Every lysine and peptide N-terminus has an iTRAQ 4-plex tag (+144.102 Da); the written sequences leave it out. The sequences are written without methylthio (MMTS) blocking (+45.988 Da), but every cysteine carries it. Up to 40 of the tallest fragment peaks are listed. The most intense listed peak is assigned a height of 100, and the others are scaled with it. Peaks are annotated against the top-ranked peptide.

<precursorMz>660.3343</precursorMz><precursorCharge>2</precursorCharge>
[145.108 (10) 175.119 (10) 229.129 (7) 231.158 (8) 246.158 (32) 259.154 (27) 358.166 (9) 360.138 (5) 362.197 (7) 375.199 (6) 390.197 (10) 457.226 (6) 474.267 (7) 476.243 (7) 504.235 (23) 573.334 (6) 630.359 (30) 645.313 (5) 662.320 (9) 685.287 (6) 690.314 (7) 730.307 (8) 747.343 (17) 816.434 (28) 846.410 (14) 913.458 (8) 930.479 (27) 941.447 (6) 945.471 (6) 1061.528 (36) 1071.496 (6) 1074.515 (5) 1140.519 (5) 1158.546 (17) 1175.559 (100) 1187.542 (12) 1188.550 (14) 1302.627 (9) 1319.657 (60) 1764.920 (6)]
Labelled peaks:
m/z 145.108: cleaved tag
m/z 175.119: y1
m/z 229.129: y2-NH3
m/z 231.158: a1
m/z 246.158: y2
m/z 259.154: b1
m/z 358.166: y3-NH3
m/z 362.197: a2
m/z 375.199: y3
m/z 390.197: b2
m/z 457.226: y8-NH3²⁺
m/z 474.267: y4
m/z 476.243: a3
m/z 504.235: b3
m/z 573.334: y5
m/z 630.359: y6
m/z 662.320: a4
m/z 690.314: b4
m/z 730.307: b5-NH3
m/z 747.343: b5
m/z 816.434: y7
m/z 846.410: b6
m/z 913.458: y8-NH3
m/z 930.479: y8
m/z 945.471: b7
m/z 1061.528: y9
m/z 1074.515: b8
m/z 1319.657: p
First choice: NMNWGVVEAR (confident)
Molecular formula: C54[13C]3H90N17[15N]O16S | Matched intensity: 69% | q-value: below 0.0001

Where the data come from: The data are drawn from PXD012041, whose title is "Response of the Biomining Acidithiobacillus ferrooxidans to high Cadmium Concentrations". Organism(s): Acidithiobacillus ferrooxidans ATCC 53993. Sample conditions: strain: ATCC 53993; material: cells; itraq mix: control (114), adapted to 100 mM CdSO4 (115), 60 min shock in 75 mM CdSO4 (116). The enzyme used for digestion was trypsin. The spectra were recorded on TripleTOF 5600.